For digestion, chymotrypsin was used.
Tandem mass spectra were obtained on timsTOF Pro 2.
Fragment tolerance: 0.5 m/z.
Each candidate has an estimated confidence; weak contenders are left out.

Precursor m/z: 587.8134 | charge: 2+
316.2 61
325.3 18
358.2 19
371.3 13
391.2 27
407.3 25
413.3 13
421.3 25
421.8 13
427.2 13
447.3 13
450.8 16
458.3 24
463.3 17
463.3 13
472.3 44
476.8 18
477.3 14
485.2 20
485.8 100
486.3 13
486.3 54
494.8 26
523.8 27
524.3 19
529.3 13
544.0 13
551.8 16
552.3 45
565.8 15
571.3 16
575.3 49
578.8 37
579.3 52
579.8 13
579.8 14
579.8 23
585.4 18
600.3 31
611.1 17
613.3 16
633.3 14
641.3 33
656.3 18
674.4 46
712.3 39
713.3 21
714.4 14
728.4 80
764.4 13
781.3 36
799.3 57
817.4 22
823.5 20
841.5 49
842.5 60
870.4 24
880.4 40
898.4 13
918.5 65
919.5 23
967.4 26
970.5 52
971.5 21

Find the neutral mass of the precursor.
1173.612 Da [(m/z − 1.00728) × 2].

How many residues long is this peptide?
10 residues.

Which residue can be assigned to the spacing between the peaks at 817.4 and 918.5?
The residue matching the gap of 101.1 is threonine (T), residue mass 101.0.

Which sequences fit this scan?
AGKTNQKLEW 99%

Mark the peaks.
b4 358.2, y3 447.3, b5 472.3, b9(2+) 485.8, y8(2+) 523.8, y9(2+) 552.3, y4 575.3, precursor-H2O(2+) 578.8, b6 600.3, b7 728.4, y6 817.4, b8-H2O 823.5, b8 841.5, y7 918.5, y7 M+1 919.5, b9 970.5, b9 M+1 971.5

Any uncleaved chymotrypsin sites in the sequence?
Cleavage was missed after L8, for a total of 1.

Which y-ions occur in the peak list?
y3, y4, y6, y7, y8 and y9.

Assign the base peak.
m/z 485.8: b9(2+), the first 9 residues (AGKTNQKLE), charge 2+.